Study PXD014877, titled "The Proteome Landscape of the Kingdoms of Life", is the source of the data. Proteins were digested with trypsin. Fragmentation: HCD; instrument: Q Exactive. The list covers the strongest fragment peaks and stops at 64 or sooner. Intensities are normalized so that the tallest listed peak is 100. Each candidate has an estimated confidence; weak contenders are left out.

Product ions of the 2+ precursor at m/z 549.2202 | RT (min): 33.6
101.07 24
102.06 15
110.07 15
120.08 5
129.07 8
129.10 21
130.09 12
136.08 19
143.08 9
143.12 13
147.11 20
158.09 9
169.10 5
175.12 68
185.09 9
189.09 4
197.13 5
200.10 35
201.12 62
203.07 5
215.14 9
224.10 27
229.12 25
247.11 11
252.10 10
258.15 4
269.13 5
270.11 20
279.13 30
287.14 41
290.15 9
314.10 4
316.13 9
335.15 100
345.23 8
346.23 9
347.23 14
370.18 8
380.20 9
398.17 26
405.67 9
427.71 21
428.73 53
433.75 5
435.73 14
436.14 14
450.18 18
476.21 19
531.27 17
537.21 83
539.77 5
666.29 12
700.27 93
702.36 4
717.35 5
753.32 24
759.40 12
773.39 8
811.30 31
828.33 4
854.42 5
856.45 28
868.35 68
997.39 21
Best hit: [Gln->pyro-Glu]-QSAQYSDC[Carbamidomethyl]R
Est. probability: 99%
Modifications: cyclisation to pyroglutamate on the N-terminus and carbamidomethylation on C8
Molecular formula: C43H64N14O18S
Mass error: +1.3 ppm
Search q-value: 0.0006
Protein match: Katanin p60 ATPase-containing subunit A1 (KATNA1, Q1HGK7)
Neutral mass: 1096.426 Da
Ion assignments:
101.07 24 imm(Q)
102.06 15 unknown
110.07 15 unknown
120.08 5 unknown
129.07 8 unknown
129.10 21 unknown
130.09 12 unknown
136.08 19 imm(Y)
143.08 9 unknown
143.12 13 unknown
147.11 20 unknown
158.09 9 y1-NH3
169.10 5 unknown
175.12 68 y1
185.09 9 unknown
189.09 4 unknown
197.13 5 unknown
200.10 35 unknown
201.12 62 unknown
203.07 5 unknown
215.14 9 unknown
224.10 27 unknown
229.12 25 unknown
247.11 11 unknown
252.10 10 b3-H2O
258.15 4 unknown
269.13 5 internal-SAQ-H2O
270.11 20 b3
279.13 30 unknown
287.14 41 internal-SAQ
290.15 9 unknown
314.10 4 unknown
316.13 9 unknown
335.15 100 y2
345.23 8 unknown
346.23 9 unknown
347.23 14 unknown
370.18 8 a4
380.20 9 unknown
398.17 26 b4
405.67 9 y6-H2O++
427.71 21 unknown
428.73 53 unknown
433.75 5 unknown
435.73 14 unknown
436.14 14 unknown
450.18 18 y3
476.21 19 unknown
531.27 17 unknown
537.21 83 y4
539.77 5 unknown
666.29 12 unknown
700.27 93 y5
702.36 4 unknown
717.35 5 unknown
753.32 24 unknown
759.40 12 unknown
773.39 8 unknown
811.30 31 y6-NH3
828.33 4 y6
854.42 5 unknown
856.45 28 unknown
868.35 68 unknown
997.39 21 unknown